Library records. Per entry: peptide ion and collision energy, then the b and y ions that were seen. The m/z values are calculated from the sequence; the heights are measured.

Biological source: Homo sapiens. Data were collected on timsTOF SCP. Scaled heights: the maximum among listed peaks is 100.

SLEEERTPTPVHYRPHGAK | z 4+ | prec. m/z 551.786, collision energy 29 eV
275.171; 32 [y3+]
330.166; 24 [b3+]
459.209; 25 [b4+]
483.257; 100 [y8++]
509.283; 24 [y5+]
522.254; 46 [b9++]
532.791; 30 [y9++]
570.780; 20 [b10++]
581.317; 70 [y10++]
620.314; 40 [b11++]
631.841; 25 [y11++]
665.384; 32 [y6+]
680.368; 22 [y12++]
828.448; 17 [y7+]
845.400; 16 [b7+]
873.463; 32 [y15++]
965.482; 31 [b16++]
965.506; 16 [y8+]
1064.575; 16 [y9+]
1161.628; 3 [y10+]

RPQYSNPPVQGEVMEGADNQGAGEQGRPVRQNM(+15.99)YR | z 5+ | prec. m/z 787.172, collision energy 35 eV
254.161; 15 [b2+]
364.163; 2 [y5++]
373.683; 36 [b6++]
382.220; 9 [b3+]
422.209; 32 [b7++]
470.735; 23 [b8++]
520.270; 17 [b9++]
540.274; 14 [y8++]
545.283; 17 [b4+]
584.299; 21 [b10++]
612.810; 24 [b11++]
632.315; 25 [b5+]
677.331; 22 [b12++]
726.865; 22 [b13++]
727.319; 3 [y5+]
746.358; 100 [b6+]
792.385; 16 [b14++]
843.411; 2 [b7+]
988.977; 5 [y17++]
1039.532; 22 [b9+]
1110.520; 22 [y20++]
1167.591; 6 [b10+]
1290.096; 9 [y23++]
1320.591; 10 [b25++]

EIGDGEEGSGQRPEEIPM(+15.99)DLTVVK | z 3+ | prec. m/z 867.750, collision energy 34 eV
459.752; 73 [y8++]
601.246; 70 [b6+]
721.313; 68 [b14++]
730.289; 32 [b7+]
864.453; 71 [y15++]
918.496; 54 [y8+]
936.480; 100 [y17++]
1001.002; 49 [y18++]
1021.934; 60 [b19++]
1065.523; 70 [y19++]
1094.034; 75 [y20++]
1180.058; 50 [y22++]

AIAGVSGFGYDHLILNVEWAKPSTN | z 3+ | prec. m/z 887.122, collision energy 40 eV
313.187; 58 [b4+]
412.255; 100 [b5+]
418.193; 54 [y4+]
499.287; 36 [b6+]
546.288; 46 [y5+]
617.325; 49 [y6+]
644.820; 73 [b13++]
803.405; 32 [y7+]
932.447; 87 [y8+]
1031.516; 61 [y9+]
1038.489; 58 [b11+]
1052.529; 92 [y18++]
1124.555; 58 [y20++]
1145.559; 27 [y10+]
1238.119; 15 [y23++]

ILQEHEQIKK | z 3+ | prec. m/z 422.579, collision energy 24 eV
391.730; 55 [y6++]
456.251; 67 [y7++]
516.350; 49 [y4+]
520.280; 60 [y8++]
576.822; 100 [y9++]
645.393; 35 [y5+]
750.378; 32 [b6+]
782.452; 23 [y6+]
878.437; 36 [b7+]
911.495; 55 [y7+]